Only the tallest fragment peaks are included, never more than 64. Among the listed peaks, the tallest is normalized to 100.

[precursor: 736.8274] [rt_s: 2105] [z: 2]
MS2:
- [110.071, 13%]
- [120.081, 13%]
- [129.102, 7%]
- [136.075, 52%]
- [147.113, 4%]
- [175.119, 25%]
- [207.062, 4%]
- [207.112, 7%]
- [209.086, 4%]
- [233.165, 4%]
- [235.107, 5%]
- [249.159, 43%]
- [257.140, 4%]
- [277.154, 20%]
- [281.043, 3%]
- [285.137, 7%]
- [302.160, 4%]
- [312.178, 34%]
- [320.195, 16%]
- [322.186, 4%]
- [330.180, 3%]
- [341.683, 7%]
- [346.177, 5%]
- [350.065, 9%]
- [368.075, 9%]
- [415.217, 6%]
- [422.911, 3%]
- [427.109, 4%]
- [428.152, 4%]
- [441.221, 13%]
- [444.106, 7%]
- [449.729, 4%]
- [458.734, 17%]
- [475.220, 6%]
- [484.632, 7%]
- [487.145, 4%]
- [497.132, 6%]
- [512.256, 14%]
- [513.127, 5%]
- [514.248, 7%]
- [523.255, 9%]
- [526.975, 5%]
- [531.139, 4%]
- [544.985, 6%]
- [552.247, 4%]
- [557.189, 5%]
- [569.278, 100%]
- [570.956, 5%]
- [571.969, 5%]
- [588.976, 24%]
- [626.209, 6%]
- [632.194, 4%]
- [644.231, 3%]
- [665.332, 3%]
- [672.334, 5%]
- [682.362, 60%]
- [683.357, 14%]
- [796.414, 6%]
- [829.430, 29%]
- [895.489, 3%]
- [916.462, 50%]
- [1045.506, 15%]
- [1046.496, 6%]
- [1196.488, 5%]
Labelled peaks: y1 +R = 175.119 | y2 +H = 312.178 | y3 +E = 441.221 | y4 +A = 512.256 | y5 +G = 569.278 | y6 +L = 682.362 | y6 2+ = 341.683 | y7 +F = 829.430 | y7 2+ = 415.217 | y8 +S = 916.462 | y8 2+ = 458.734 | y9 +E = 1045.506 | y9 2+ = 523.255 | y10 +C[Trioxidation] = 1196.488 | b2 +IY = 277.154 | b3 +C[Trioxidation] = 428.152 | b4 +E = 557.189 | b5 +S = 644.231 | y5-NH3 = 552.247 | y6-NH3 = 665.332 | y8-H2O 2+ = 449.729 | y9-H2O 2+ = 514.248 | b5-H2O = 626.209 | a2 = 249.159 | int(SF-CO) = 207.112 | int(SF) = 235.107 | int(C[Trioxidation]E) = 281.043 | int(C[Trioxidation]ES-H2O) = 350.065 | int(C[Trioxidation]ES) = 368.075 | int(YC[Trioxidation]E) = 444.106 | int(YC[Trioxidation]ES) = 531.139 | H immonium = 110.071 | F immonium = 120.081 | Y immonium = 136.075
Candidate sequences:
  IYC[Trioxidation]ESFLGAEHR [probable]
Modified residues: trioxidation on C3
Error: +0.0 ppm
Matched intensity: 77%
Bonds covered: 10 of 11
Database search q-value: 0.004
Measured neutral mass: 1471.640 Da
Residues whose order the peaks leave open: I1-Y2

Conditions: The digest was prepared with trypsin. Mass spectrometer Q Exactive, fragmentation HCD.